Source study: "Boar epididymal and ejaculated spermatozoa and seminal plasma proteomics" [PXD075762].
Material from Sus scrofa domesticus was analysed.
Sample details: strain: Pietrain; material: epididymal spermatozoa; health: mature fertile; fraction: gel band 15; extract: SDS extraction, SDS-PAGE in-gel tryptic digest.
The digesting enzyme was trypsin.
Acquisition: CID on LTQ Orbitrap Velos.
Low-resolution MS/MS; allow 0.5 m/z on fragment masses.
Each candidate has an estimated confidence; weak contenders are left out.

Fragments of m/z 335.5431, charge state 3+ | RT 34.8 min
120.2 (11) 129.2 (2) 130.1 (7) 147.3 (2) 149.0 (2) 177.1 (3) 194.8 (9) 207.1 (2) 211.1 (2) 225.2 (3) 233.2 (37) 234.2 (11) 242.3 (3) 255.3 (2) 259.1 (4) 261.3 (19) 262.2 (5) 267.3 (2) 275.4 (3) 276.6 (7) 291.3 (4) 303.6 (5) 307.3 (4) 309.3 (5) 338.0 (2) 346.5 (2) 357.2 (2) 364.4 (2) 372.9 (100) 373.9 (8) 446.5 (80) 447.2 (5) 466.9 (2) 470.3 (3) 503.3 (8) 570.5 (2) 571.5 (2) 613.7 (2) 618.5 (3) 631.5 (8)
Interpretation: IFLQDIKK
ID confidence: firm
Chemical formula: C48H81N11O12 | Monoisotopic mass: 1003.6066 Da | Error: +0.8 ppm | Matched intensity: 73% | Bonds covered: 6 of 7 | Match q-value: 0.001 | Order taken from the database: none
Fragment assignments: {"F immonium": 120.2, "y3^2": 194.8, "a2": 233.2, "b2": 261.3, "y2": 275.4, "b5^2": 309.3, "y6^2": 372.9, "y7^2": 446.5, "y4": 503.3, "y5": 631.5}